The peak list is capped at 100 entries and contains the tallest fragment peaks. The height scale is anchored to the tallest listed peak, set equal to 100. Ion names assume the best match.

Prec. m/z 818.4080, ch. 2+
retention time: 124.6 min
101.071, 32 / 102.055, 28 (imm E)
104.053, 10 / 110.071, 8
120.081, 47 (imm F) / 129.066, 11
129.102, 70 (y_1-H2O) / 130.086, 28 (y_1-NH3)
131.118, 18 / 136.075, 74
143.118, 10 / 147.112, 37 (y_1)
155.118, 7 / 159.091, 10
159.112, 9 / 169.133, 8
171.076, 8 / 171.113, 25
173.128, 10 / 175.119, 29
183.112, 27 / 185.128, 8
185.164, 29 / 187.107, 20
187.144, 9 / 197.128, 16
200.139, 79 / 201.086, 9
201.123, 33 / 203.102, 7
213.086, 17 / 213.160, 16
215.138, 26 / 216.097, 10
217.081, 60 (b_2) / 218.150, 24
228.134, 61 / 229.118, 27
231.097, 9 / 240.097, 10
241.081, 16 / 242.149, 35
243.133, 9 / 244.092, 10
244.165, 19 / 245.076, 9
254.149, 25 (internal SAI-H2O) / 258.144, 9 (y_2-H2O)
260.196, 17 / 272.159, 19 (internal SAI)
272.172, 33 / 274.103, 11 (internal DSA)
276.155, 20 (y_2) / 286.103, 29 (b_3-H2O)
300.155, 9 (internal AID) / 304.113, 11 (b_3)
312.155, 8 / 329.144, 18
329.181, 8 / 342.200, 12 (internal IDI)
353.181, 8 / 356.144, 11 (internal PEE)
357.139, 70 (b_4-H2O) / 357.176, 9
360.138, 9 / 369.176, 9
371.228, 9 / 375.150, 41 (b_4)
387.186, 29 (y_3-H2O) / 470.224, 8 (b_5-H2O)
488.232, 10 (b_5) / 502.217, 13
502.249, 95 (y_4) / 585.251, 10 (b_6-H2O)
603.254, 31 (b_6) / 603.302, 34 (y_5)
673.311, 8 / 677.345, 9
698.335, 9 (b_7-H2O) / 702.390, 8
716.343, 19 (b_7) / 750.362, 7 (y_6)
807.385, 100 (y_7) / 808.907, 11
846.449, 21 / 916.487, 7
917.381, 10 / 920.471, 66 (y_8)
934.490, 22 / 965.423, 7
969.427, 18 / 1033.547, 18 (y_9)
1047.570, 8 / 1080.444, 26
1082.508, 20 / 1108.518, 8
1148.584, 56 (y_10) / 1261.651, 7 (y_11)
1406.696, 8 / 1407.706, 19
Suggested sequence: TDSAIDILGFTPEEK
Conf.: confident
Not ruled out: none
Modified residues: none
Elemental formula: C72H114N16O27
Precursor error: -1.5 ppm
Explained intensity: 47%
Bonds covered: 12 of 14

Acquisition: The sample analysed here came from Homo sapiens. Sample details: method: strong cation exchange fractionation; extract: strong cation exchange peptide fraction; fraction: SCX fraction 4. Precursor fragmentation: HCD.